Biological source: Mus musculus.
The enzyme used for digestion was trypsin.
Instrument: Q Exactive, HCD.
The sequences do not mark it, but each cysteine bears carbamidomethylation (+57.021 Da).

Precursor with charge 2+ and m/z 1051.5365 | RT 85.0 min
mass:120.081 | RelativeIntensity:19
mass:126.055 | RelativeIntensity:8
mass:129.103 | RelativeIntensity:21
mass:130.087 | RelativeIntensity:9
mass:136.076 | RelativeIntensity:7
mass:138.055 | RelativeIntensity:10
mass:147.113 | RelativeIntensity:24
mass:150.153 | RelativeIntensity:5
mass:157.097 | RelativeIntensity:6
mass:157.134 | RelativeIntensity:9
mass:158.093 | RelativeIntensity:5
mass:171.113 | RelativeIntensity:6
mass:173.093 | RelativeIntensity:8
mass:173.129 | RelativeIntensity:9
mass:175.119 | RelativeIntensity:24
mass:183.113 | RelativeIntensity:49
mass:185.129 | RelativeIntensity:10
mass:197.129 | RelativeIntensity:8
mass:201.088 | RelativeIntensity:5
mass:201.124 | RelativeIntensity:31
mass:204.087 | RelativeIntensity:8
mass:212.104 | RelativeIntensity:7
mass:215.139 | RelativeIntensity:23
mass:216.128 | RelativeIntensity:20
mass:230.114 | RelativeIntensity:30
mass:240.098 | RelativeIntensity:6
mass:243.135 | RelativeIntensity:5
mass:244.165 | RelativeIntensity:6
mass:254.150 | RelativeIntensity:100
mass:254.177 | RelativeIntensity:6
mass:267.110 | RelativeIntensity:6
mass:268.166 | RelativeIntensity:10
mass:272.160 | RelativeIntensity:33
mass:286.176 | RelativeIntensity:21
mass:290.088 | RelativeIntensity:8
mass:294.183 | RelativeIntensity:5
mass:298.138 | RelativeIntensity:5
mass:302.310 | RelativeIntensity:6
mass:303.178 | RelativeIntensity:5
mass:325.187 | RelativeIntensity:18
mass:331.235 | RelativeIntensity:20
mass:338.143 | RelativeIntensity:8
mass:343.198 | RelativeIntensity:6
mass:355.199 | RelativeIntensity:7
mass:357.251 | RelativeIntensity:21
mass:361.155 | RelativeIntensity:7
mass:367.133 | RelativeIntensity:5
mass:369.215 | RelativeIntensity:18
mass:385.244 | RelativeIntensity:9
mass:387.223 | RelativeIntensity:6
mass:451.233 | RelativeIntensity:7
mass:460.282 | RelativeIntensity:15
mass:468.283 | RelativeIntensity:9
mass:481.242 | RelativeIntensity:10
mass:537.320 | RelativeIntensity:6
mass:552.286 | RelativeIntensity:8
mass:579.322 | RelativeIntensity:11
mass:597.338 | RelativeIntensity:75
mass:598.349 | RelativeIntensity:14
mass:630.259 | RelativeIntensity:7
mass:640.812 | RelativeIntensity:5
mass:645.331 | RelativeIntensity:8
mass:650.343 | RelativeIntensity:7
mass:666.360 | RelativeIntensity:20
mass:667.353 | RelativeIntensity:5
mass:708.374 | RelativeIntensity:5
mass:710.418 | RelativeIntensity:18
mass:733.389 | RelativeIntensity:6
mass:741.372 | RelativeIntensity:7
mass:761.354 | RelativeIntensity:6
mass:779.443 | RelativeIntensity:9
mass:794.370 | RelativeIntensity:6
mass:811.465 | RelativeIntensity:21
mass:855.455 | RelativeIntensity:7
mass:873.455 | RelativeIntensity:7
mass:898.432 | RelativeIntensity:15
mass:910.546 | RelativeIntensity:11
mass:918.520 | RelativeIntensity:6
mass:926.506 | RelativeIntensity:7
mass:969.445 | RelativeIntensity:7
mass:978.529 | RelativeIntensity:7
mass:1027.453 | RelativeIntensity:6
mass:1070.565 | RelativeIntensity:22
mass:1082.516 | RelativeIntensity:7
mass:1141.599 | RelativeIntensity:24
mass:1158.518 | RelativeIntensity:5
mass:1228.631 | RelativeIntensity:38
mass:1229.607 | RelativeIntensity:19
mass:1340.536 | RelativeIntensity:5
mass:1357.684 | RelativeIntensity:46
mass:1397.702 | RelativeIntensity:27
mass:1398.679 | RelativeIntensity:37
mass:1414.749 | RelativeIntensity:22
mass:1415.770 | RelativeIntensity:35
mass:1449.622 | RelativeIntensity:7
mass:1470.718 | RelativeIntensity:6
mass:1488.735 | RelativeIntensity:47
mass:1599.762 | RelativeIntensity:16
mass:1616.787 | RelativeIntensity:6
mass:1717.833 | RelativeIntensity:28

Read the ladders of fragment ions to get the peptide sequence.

The precursor at m/z 1051.5365, charge 2+, has a neutral mass of 2101.058 Da.

y series read C-terminus first; origin at water plus a proton (19.018):
y1 147.113: +128.095 = K
y3 331.235: +184.122 = maybe A + L/I; order not shown
y4 460.282: +129.047 = E
y5 597.338: +137.056 = H
y6 710.418: +113.080 = L/I
y7 811.465: +101.047 = T
y8 910.546: +99.081 = V
y9 1070.565: +160.019 = C(+57.02)
y10 1141.599: +71.034 = A
y11 1228.631: +87.032 = S
y12 1357.684: +129.053 = E
y13 1488.735: +131.051 = M
y14 1616.787: +128.052 = Q
y15 1717.833: +101.046 = T
Taking the last y ion from MH+ leaves 384.23 = a gap (residues unknown)

Stepping through the b ions from the N-terminus, beginning from a proton (1.007):
b2 201.124: +200.117 = maybe L/I + S, or T + V; order not shown
b3 272.160: +71.036 = A
b4 385.244: +113.084 = L/I

So far the sequence reads [200.117]ALTQMESACVTLHE[184.122]K, with masses in place of the unread parts. L stands for leucine or isoleucine, which have the same mass.

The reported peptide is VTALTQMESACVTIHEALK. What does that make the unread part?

200.117: VT, 200.116 by calculation
184.122: AL, 184.121 by calculation
Peptide mass: 2101.055 Da (calculated).

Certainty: near certain
Peak annotations: 147.113 is y1+ | 331.235 is y3+ | 460.282 is y4+ | 597.338 is y5+ | 710.418 is y6+ | 811.465 is y7+ | 910.546 is y8+ | 1070.565 is y9+ | 1141.599 is y10+ | 1228.631 is y11+ | 1357.684 is y12+ | 1488.735 is y13+ | 1616.787 is y14+ | 1717.833 is y15+ | 201.124 is b2+ | 272.160 is b3+ | 385.244 is b4+ | 129.103 is y1-H2O+ | 130.087 is y1-NH3+ | 579.322 is y5-H2O+ | 1470.718 is y13-H2O+ | 1599.762 is y14-NH3+ | 183.113 is b2-H2O+ | 254.150 is b3-H2O+ | 468.283 is b5-H2O+ | 173.129 is a2+ | 244.165 is a3+ | 357.251 is a4+ | 157.134 is AL-CO internal | 173.093 is TA internal | 185.129 is AL internal | 197.129 is LT-H2O internal | 201.088 is EA internal | 212.104 is TQ-H2O internal | 215.139 is LT internal | 230.114 is TQ internal | 267.110 is HE internal | 268.166 is TAL-H2O internal | 286.176 is TAL internal | 325.187 is LTQ-H2O internal | 343.198 is LTQ internal | 361.155 is TQM internal | 387.223 is TALT internal | 451.233 is IHEA internal | 481.242 is TIHE internal